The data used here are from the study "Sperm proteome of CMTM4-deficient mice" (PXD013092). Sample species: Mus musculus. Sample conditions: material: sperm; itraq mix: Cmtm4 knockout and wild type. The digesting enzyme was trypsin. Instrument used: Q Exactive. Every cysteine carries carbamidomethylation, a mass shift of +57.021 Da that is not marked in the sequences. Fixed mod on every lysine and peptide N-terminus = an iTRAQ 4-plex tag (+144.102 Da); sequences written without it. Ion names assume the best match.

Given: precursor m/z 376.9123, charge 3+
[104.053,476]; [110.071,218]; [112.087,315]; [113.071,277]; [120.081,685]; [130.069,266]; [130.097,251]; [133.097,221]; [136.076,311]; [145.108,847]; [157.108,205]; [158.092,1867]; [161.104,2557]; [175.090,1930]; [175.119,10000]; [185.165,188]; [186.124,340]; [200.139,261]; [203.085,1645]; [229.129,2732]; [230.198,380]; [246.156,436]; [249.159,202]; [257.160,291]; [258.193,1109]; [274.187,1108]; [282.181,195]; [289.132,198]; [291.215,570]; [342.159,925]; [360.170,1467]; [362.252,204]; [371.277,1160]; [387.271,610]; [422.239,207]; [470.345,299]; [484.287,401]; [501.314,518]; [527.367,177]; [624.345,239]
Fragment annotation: [(175.119, "y1+"), (274.187, "y2+"), (387.271, "y3+"), (501.314, "y4+"), (258.193, "b1+"), (371.277, "b2+"), (470.345, "b3+"), (527.367, "b4+"), (157.108, "y1-H2O+"), (158.092, "y1-NH3+"), (257.160, "y2-NH3+"), (484.287, "y4-NH3+"), (230.198, "a1+"), (112.087, "imm. R-NH3"), (145.108, "tag ion")]
Ranking:
- ILVGTNLVR, probability 0.99
Monoisotopic mass: 1127.7148 Da; Error: +0.2 ppm; Bonds covered: 8 of 8; Neutral mass: 1127.715 Da